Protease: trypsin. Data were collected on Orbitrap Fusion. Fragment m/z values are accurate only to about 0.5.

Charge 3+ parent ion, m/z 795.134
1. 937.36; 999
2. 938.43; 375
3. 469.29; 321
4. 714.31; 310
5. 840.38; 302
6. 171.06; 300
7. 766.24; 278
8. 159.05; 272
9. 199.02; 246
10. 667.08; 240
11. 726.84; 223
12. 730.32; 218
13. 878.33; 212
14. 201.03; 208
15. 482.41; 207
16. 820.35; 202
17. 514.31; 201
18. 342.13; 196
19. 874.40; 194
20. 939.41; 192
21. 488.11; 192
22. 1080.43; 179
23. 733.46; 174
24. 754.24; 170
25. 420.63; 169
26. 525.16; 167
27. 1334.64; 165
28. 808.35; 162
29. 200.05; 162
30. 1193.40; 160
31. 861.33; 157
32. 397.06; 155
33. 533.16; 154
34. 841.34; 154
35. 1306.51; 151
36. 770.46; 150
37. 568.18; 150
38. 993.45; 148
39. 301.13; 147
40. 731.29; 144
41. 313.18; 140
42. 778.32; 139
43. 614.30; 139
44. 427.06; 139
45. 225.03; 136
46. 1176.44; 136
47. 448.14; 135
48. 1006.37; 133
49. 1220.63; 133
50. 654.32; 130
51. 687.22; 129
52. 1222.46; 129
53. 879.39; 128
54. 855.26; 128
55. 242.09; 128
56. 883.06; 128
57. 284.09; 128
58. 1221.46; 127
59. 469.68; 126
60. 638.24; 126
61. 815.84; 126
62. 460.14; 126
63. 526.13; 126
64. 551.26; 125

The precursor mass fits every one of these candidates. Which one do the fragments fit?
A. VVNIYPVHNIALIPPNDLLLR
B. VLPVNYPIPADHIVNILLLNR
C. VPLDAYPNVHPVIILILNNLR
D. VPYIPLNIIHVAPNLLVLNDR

Answer: A
Compare the matched b and y ions: 13 for A, 3 for B, 2 for C and 1 for D.

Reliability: high, 99%
Explained peaks:
- 201.03: y3^2
- 514.31: y4
- 840.38: y7
- 420.63: y7^2
- 937.36: y8
- 469.29: y8^2
- 199.02: b2
- 313.18: b3
- 1220.63: b11
- 878.33: b16^2
- 171.06: a2
- 841.34: y7+i
- 938.43: y8+i
- 1221.46: b11+i